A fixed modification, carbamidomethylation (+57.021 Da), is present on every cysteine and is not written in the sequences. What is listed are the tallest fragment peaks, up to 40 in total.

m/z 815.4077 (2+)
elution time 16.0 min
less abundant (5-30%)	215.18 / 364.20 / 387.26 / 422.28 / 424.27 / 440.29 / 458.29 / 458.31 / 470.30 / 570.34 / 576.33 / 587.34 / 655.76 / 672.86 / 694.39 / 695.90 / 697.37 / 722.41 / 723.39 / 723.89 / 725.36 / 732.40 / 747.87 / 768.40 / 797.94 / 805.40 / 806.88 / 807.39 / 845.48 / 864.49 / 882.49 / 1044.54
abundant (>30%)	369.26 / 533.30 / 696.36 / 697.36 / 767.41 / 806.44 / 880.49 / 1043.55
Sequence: ALTTAEYLAYQTER (99%)
Mods: none; Calculated mass: 1628.8046 Da; Bond coverage: 9 of 13; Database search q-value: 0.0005; Precursor neutral mass: 1628.801 Da; Order not shown by the fragments: A1-L2, Q11-R14
Peak identities: {"y4": 533.30, "y5": 696.36, "y6": 767.41, "y7": 880.49, "y8": 1043.55, "y11^2": 672.86, "y12^2": 723.39, "b4": 387.26, "b5": 458.29, "b6": 587.34, "b4-18": 369.26, "b5-18": 440.29, "b6-17": 570.34, "b7-18": 732.40, "b8-18": 845.48, "a7": 722.41, "p-18^2": 806.44, "y5 isotope": 697.36, "y6 isotope": 768.40, "y8 isotope": 1044.54}

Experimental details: Sample from Saccharomyces cerevisiae. Recorded for this sample: strain: BY4741; material: isolated vacuoles; genotype: vps35 deletion; time: stationary phase. The digest was prepared with trypsin. MS2 resolution: low (0.5 m/z tolerance).